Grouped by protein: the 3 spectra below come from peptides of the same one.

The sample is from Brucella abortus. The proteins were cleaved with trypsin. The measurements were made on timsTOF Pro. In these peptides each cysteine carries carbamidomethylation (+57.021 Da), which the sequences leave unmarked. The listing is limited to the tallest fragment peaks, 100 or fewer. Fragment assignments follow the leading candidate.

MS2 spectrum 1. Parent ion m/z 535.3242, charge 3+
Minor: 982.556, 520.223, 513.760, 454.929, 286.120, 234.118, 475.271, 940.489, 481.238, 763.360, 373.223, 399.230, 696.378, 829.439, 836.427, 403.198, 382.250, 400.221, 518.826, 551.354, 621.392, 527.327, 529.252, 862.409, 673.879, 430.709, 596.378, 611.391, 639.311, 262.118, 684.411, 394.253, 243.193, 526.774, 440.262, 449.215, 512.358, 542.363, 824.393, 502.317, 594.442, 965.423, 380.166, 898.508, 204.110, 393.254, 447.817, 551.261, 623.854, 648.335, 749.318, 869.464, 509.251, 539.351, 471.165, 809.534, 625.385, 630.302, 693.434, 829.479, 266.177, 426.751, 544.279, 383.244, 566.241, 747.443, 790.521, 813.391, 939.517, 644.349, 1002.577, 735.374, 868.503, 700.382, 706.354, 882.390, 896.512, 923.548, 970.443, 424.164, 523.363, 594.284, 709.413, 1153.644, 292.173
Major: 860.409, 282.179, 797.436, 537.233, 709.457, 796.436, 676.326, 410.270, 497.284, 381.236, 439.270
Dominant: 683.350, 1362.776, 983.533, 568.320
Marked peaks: 383.244 = y3 +HVK, 440.262 = y4 +G, 497.284 = y5 +G, 568.320 = y6 +A, 683.350 = y7 +D, 796.436 = y8 +L, 1362.776 = y14, 454.929 = y14^3, 523.363 = b5, 709.457 = b7 +VS, 518.826 = b10^2 +VLD, 790.521 = b8-18
Leading candidate: LKPLAVSVLDAGGHVK (confidence 99%)

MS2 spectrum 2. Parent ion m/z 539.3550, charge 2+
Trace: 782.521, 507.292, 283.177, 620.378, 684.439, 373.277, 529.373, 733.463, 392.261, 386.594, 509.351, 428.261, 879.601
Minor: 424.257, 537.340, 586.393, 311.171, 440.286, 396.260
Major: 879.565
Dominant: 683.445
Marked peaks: 373.277 = y3 +LIK, 529.373 = y5 +GV, 586.393 = y6 +G, 683.445 = y7 +P, 782.521 = y8 +V, 879.565 = y9 +P, 440.286 = y9^2, 311.171 = int(VPGG), 424.257 = int(PGGVL), 507.292 = int(PVPGGV), 537.340 = int(PGGVLI)
Leading candidate: VVPVPGGVLIK (confidence 99%)

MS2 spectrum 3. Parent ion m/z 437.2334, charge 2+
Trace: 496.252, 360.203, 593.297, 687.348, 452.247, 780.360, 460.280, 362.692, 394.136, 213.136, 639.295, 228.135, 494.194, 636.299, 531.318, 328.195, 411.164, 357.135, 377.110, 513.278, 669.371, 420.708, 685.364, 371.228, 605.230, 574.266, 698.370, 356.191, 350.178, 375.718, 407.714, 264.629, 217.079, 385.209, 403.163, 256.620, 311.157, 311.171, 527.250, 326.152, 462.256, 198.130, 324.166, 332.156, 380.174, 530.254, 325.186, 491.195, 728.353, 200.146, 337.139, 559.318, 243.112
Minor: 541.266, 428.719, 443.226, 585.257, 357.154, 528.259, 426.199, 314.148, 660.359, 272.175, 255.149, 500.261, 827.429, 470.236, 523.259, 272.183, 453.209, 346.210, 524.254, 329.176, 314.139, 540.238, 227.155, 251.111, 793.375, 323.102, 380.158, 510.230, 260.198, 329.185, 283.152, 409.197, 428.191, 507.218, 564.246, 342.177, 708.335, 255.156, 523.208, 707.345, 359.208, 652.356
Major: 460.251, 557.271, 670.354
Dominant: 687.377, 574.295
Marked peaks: 346.210 = y3 +QAK, 460.251 = y4 +N, 574.295 = y5 +N, 687.377 = y6 +L, 528.259 = b4, 328.195 = y3-18, 329.185 = y3-17, 443.226 = y4-17, 557.271 = y5-17, 670.354 = y6-17, 639.295 = b5-17, 272.175 = a2, 500.261 = a4, 428.719 = parent-17^2, 228.135 = int(LN), 314.148 = int(NQA), 342.177 = int(LNN), 357.154 = int(NNQ), 428.191 = int(NNQA), 470.236 = int(LNNQ)
Leading candidate: WLNNQAK (confidence 95%)

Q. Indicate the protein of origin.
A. GlcG protein (BruAb1_1757, Q57BA9).

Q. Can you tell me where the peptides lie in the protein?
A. LKPLAVSVLDAGGHVK (25-40), WLNNQAK (72-78), VVPVPGGVLIK (95-105).

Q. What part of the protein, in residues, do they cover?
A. 24% of the protein: 34 of 143 residues.